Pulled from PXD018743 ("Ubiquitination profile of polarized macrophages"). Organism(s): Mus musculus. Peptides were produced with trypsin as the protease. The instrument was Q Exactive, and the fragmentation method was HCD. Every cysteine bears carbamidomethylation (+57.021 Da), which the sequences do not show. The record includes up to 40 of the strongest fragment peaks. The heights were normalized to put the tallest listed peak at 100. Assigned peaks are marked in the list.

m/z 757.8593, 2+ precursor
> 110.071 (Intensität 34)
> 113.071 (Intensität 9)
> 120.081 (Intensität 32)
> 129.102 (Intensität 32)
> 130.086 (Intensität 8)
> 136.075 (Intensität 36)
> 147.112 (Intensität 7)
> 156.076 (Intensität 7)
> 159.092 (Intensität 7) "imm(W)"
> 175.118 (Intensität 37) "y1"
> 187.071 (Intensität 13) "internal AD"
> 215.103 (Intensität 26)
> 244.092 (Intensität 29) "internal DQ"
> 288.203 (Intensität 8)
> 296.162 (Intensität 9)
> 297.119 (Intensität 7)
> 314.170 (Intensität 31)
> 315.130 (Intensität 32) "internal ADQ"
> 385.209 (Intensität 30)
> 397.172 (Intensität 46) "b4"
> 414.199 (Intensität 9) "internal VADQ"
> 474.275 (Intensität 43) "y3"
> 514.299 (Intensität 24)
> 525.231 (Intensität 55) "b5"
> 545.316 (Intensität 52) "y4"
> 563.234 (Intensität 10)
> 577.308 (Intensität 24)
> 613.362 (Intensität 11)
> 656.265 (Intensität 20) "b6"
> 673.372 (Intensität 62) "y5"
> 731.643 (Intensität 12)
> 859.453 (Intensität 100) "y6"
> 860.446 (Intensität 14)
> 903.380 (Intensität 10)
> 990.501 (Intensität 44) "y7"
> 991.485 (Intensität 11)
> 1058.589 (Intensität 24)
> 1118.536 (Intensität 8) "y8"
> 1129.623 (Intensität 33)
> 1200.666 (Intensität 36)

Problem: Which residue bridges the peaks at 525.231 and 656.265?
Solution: Delta = 131.034; match: methionine (M) (residue mass 131.040).

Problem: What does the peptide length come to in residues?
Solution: Residue count: 12.

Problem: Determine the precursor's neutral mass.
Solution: Neutral mass = 2 × (m/z − 1.00728) = 1513.704 Da.

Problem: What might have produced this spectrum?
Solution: (-17.03)-QVADQMWQAGK(+114.04)R
Est. probability: 0.99

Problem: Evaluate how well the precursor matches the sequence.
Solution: Against the calculated m/z of 757.8621, the error is -3.7 ppm.